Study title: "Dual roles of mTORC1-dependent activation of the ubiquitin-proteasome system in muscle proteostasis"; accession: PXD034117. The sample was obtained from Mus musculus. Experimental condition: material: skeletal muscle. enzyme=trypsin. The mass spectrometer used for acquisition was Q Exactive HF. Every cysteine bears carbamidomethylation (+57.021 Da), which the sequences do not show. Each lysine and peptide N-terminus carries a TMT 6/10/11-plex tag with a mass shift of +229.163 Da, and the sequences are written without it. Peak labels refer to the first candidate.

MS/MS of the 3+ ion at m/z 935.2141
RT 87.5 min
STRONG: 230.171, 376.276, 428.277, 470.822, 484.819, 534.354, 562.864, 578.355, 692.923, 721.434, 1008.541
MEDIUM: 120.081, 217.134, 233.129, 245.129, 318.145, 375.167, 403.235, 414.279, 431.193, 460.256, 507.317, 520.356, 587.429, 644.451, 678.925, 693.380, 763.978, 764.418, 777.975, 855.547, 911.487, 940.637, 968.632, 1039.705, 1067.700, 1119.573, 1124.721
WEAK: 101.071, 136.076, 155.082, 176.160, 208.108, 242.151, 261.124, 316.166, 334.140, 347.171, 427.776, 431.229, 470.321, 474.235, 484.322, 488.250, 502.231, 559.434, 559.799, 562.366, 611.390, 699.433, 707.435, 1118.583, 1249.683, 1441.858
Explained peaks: 376.276 [y1+ +K], 507.317 [y2+ +M], 578.355 [y3+ +A], 693.380 [y4+ +D], 764.418 [y5+ +A], 911.487 [y6+ +F], 1008.541 [y7+ +P], 1249.683 [y9+ +LQ], 587.429 [b1+ +K], 644.451 [b2+ +G], 855.547 [b4+ +PN], 428.277 [b4++], 968.632 [b5+ +I], 484.819 [b5++], 1067.700 [b6+ +V], 534.354 [b6++], 1124.721 [b7+ +G], 562.864 [b7++], 611.390 [b8++ +P], 692.923 [b9++ +Y], 1441.858 [b10+ +G], 721.434 [b10++], 777.975 [b11++ +I], 1118.583 [y8-H2O+], 1119.573 [y8-NH3+], 559.799 [y8-H2O++], 559.434 [a1+], 940.637 [a5+], 1039.705 [a6+], 155.082 [internal GP], 217.134 [internal PF-CO], 233.129 [internal PY-CO], 242.151 [internal LQ], 245.129 [internal PF], 261.124 [internal PY], 316.166 [internal PFA], 318.145 [internal GPY], 334.140 [internal FAD], 375.167 [internal GPYG], 431.193 [internal PFAD], 431.229 [internal PYGI], 502.231 [internal PFADA], 101.071 [imm. Q], 120.081 [imm. F], 136.076 [imm. Y], 230.171 [intact tag]
Proposed sequence: KGPNIVGPYGILQPFADAMK (almost certain, 99%)
Modified residues: only the fixed ones
Calculated mass: 2802.6075 Da
Precursor mass error: +4.6 ppm
Share of listed intensity explained: 83%
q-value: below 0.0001
Residues whose order the peaks leave open: P3-N4, L12-Q13